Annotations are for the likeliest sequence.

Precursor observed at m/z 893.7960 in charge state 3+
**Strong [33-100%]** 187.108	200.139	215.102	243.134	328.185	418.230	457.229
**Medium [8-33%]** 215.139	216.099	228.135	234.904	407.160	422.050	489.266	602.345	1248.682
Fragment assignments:
- 418.230: y4
- 489.266: y5 +A
- 602.345: y6 +L
- 215.102: b2 +DV
- 328.185: b3 +L
- 457.229: b4 +E
- 187.108: a2
- 215.139: internal-LE-CO
- 216.099: internal-SQ
- 243.134: internal-LE
Possible peptides:
1. DVLEVSQLSFNSILSSKDDLAPSSK (0.90)
Calculated mass: 2678.3651 Da | Explained intensity: 77% | Backbone bonds with an ion: 6 of 24 | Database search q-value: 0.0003 | Precursor neutral mass: 2678.366 Da

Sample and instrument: Peptides were generated by digestion with trypsin.